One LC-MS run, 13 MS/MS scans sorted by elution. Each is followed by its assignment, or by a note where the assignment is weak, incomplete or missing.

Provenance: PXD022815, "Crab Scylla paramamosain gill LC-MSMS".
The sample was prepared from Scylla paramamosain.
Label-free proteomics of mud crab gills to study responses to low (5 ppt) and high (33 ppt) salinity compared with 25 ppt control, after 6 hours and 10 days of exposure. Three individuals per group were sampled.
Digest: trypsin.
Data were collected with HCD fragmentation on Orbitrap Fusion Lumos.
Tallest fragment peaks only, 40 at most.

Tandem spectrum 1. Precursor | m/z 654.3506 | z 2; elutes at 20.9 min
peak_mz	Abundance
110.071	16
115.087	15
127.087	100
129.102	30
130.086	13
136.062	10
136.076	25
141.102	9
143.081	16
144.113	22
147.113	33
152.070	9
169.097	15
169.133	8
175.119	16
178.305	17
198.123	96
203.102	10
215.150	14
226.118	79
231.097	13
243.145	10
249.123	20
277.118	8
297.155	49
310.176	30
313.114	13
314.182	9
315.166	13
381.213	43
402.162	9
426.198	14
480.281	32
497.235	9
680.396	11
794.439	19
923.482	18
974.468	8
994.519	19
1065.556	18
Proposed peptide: K[+43.0058]AAAENSLVAYK
Confidence in the match: 0.85
Calculated monoisotopic mass: 1306.6881 Da; Cleavages seen: 9 of 11
Labelled peaks: 115.087 internal-AA-CO; 129.102 y1-H2O; 130.086 y1-NH3; 136.076 imm(Y); 143.081 internal-AA; 144.113 a1; 147.113 y1; 215.150 a2; 226.118 b2-NH3; 243.145 b2; 297.155 b3-NH3; 310.176 y2; 314.182 b3; 315.166 internal-NSL; 381.213 y3; 402.162 internal-AENS; 480.281 y4; 497.235 b5-NH3; 680.396 y6; 794.439 y7; 923.482 y8; 994.519 y9; 1065.556 y10

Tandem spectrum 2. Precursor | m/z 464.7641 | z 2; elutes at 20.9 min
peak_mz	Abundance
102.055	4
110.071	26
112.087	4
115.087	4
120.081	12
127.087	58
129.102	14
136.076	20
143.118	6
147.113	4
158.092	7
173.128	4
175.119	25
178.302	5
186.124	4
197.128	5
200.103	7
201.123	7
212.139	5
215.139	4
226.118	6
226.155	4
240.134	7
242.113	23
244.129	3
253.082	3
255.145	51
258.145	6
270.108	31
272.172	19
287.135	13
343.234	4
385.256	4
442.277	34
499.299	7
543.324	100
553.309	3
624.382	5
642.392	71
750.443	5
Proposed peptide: DK[+43.0058]VTGLPR
Confidence in the match: 0.85
Close rivals: [+43.0058]-DKVTGLPR, 0.05
Too few site-determining ions to place the modification firmly.
Calculated monoisotopic mass: 927.5138 Da; Cleavages seen: 6 of 7
Labelled peaks for the first candidate: 112.087 imm(R-NH3); 158.092 y1-NH3; 173.128 internal-VT-CO; 175.119 y1; 201.123 internal-VT; 240.134 internal-VTG-H2O; 244.129 b4²⁺; 255.145 y2-NH3; 258.145 internal-VTG; 270.108 b2-NH3; 272.172 y2; 287.135 b2; 385.256 y3; 442.277 y4; 543.324 y5; 624.382 y6-H2O; 642.392 y6

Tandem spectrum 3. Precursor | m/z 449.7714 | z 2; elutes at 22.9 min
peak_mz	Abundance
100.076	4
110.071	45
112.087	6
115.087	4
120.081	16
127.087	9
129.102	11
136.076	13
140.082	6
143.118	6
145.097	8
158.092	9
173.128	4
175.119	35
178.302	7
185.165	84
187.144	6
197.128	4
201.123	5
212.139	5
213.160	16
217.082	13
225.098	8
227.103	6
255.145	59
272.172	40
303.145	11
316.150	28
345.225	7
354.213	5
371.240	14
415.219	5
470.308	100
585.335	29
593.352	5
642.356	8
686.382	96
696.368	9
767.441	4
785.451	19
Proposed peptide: IVTDVVPR
Confidence in the match: 0.99
Calculated monoisotopic mass: 897.5284 Da; Cleavages seen: 7 of 7
Labelled peaks: 112.087 imm(R-NH3); 158.092 y1-NH3; 173.128 internal-VT-CO; 175.119 y1; 185.165 a2; 197.128 internal-VP; 201.123 internal-VT; 213.160 b2; 217.082 internal-TD; 255.145 y2-NH3; 272.172 y2; 316.150 internal-VTD; 354.213 y3-NH3; 371.240 y3; 415.219 internal-VTDV; 470.308 y4; 585.335 y5; 686.382 y6; 767.441 y7-H2O; 785.451 y7

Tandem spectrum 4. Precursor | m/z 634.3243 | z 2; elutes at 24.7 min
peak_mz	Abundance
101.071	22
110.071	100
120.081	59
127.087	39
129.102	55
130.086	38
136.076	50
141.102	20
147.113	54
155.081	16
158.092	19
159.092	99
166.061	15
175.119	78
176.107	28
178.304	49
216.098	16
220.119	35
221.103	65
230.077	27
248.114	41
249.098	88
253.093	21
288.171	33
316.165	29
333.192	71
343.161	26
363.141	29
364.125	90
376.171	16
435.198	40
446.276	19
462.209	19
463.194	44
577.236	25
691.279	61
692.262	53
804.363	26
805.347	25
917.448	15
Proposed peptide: QHDVNN[+0.9840]ILWK
Confidence in the match: 0.50
Close rivals: QHDVN[+0.9840]NILWK, 0.40
Too few site-determining ions to place the modification firmly.
Labelled peaks for the first candidate: 101.071 a1; 110.071 imm(H); 129.102 y1-H2O; 130.086 y1-NH3; 147.113 y1; 159.092 imm(W); 230.077 internal-NN[+0.9840]; 248.114 b2-H2O; 249.098 b2-NH3; 253.093 internal-HD; 316.165 y2-NH3; 333.192 y2; 343.161 internal-NN[+0.9840]I; 363.141 b3-H2O; 364.125 b3-NH3; 446.276 y3; 462.209 b4-H2O; 463.194 b4-NH3; 577.236 b5-NH3; 691.279 b6-H2O; 692.262 b6-NH3; 804.363 b7-H2O; 805.347 b7-NH3; 917.448 b8-H2O

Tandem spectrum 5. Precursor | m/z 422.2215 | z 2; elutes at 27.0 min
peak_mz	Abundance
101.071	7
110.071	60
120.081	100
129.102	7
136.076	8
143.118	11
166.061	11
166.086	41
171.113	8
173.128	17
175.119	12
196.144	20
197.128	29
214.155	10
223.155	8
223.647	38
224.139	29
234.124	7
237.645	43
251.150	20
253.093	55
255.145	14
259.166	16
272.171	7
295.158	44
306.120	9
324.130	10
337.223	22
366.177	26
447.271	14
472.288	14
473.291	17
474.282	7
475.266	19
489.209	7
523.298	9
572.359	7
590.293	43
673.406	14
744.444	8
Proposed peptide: no confident match

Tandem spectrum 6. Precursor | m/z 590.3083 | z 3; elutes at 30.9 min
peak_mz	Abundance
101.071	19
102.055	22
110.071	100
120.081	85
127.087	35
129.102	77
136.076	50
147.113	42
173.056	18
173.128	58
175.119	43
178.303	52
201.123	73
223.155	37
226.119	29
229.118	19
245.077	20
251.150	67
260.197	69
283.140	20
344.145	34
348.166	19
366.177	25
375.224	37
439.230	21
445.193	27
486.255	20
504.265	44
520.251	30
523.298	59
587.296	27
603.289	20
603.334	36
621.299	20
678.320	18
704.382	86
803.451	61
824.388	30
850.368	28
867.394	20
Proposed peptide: HLDK[+43.0058]TGDGVVTVEDLK
Confidence in the match: 0.90
Calculated monoisotopic mass: 1767.9003 Da; Cleavages seen: 10 of 15
Labelled peaks: 102.055 imm(E); 110.071 imm(H); 129.102 y1-H2O; 147.113 y1; 173.056 internal-GD; 173.128 internal-VT-CO; 201.123 internal-VT; 223.155 a2; 229.118 internal-LD; 245.077 internal-ED; 251.150 b2; 260.197 y2; 344.145 internal-VED; 348.166 b3-H2O; 366.177 b3; 375.224 y3; 445.193 internal-TVED; 486.255 y4-H2O; 504.265 y4; 520.251 b4-NH3; 603.334 y5; 621.299 b5-NH3; 678.320 b6-NH3; 704.382 y6; 803.451 y7; 850.368 b8-NH3; 867.394 b8

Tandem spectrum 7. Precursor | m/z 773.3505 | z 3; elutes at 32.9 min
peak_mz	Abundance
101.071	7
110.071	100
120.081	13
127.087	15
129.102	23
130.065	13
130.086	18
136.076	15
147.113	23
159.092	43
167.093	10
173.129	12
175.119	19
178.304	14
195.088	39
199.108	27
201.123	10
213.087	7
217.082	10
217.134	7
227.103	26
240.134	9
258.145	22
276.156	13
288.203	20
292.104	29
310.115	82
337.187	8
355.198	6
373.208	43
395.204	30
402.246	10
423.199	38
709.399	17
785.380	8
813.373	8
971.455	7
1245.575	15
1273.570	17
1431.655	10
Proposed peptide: HGDIPFTDERVEM[+15.9949]SEWPEK
Confidence in the match: 0.90
Calculated monoisotopic mass: 2317.0321 Da; Cleavages seen: 6 of 18
Labelled peaks: 110.071 imm(H); 120.081 imm(F); 129.102 y1-H2O; 130.086 y1-NH3; 147.113 y1; 159.092 imm(W); 167.093 a2; 195.088 b2; 199.108 internal-PE-CO; 217.082 internal-TD; 227.103 internal-PE; 258.145 y2-H2O; 276.156 y2; 292.104 b3-H2O; 310.115 b3; 355.198 y3-H2O; 373.208 y3; 395.204 a4; 423.199 b4

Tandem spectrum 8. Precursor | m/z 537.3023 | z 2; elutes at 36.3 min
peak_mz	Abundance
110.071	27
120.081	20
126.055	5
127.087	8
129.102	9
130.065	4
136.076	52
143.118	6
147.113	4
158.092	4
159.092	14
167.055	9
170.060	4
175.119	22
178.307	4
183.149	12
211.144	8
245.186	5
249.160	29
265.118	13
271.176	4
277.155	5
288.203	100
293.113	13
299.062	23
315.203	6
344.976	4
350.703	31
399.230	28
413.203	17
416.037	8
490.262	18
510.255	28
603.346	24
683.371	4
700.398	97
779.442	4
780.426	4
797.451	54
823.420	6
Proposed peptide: LYPPLSDIR
Confidence in the match: 0.99
Calculated monoisotopic mass: 1072.5917 Da; Cleavages seen: 6 of 8
Labelled peaks: 136.076 imm(Y); 158.092 y1-NH3; 175.119 y1; 183.149 internal-PL-CO; 211.144 internal-PL; 249.160 a2; 271.176 y2-NH3; 277.155 b2; 288.203 y2; 350.703 y6²⁺; 399.230 y7²⁺; 413.203 internal-PLSD; 490.262 y4; 510.255 internal-PPLSD; 603.346 y5; 683.371 y6-NH3; 700.398 y6; 779.442 y7-H2O; 780.426 y7-NH3; 797.451 y7

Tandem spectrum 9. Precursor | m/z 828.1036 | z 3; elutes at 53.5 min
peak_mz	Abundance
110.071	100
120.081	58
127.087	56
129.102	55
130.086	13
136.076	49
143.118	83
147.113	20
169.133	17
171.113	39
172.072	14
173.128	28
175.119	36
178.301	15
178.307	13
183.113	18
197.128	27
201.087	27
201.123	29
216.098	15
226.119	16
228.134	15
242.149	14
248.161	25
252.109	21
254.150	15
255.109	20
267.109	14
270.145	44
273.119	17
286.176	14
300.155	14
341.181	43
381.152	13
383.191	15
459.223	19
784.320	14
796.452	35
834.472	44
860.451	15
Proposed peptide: no peptide assigned

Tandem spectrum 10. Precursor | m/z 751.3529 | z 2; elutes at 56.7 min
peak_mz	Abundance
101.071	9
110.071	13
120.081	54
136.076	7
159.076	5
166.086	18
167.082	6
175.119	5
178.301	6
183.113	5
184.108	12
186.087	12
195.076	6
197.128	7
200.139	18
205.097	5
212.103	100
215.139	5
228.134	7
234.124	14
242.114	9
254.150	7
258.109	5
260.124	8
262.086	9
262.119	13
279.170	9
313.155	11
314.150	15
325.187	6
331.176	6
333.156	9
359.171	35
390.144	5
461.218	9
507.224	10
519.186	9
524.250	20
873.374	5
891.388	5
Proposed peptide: TGTINM[+15.9949]QEFGQLF
Confidence in the match: 0.85
Calculated monoisotopic mass: 1500.6919 Da; Cleavages seen: 5 of 12
Labelled peaks: 101.071 imm(Q); 120.081 imm(F); 159.076 b2; 166.086 y1; 242.114 b3-H2O; 260.124 b3; 279.170 y2; 333.156 internal-FGQ; 390.144 internal-NM[+15.9949]Q; 519.186 internal-NM[+15.9949]QE; 873.374 b8-H2O; 891.388 b8

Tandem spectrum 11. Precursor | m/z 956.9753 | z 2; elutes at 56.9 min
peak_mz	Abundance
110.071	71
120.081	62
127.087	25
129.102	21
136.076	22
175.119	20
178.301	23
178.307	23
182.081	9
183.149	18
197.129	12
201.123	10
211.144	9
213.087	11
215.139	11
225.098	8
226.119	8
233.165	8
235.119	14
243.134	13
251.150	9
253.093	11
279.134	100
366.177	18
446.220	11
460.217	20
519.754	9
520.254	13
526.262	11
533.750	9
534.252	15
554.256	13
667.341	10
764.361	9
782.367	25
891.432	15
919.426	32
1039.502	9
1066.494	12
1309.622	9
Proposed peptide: TSLDHLDHFLEIGGVPY
Confidence in the match: 0.90
Calculated monoisotopic mass: 1911.9367 Da; Cleavages seen: 7 of 16
Labelled peaks: 110.071 imm(H); 120.081 imm(F); 136.076 imm(Y); 182.081 y1; 197.129 internal-VP; 201.123 internal-SL; 215.139 internal-LE-CO; 225.098 internal-DH-CO; 243.134 internal-LE; 251.150 internal-HL; 253.093 internal-DH; 279.134 y2; 366.177 internal-LDH; 460.217 b8²⁺; 526.262 a5; 533.750 b9²⁺; 554.256 b5; 667.341 b6; 764.361 b7-H2O; 782.367 b7; 891.432 a8; 919.426 b8; 1066.494 b9

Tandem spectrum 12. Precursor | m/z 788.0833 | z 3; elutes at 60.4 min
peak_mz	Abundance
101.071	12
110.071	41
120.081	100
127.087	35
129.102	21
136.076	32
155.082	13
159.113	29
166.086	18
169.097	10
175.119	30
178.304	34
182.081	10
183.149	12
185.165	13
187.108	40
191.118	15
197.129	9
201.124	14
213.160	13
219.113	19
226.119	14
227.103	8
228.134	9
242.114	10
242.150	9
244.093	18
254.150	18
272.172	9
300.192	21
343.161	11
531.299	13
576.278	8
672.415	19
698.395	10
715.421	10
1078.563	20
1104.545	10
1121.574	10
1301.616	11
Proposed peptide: SVLVDQVTSALQGSFDALNAK[+43.0058]R
Confidence in the match: 0.30
Labelled peaks: 101.071 imm(Q); 120.081 imm(F); 159.113 a2; 169.097 b2-H2O; 175.119 y1; 187.108 b2; 300.192 b3; 343.161 internal-VDQ; 531.299 y4; 698.395 y6-NH3; 715.421 y6; 1104.545 y10-NH3; 1121.574 y10

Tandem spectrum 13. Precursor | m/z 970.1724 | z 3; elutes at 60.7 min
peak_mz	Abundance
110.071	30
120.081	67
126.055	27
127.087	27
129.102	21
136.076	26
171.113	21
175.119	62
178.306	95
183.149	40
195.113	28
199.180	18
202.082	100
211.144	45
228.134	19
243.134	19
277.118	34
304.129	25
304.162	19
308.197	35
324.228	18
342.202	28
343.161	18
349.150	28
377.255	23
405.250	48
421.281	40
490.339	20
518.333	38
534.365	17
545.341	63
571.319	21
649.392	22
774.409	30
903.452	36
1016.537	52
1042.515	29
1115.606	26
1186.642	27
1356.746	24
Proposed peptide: no reliable match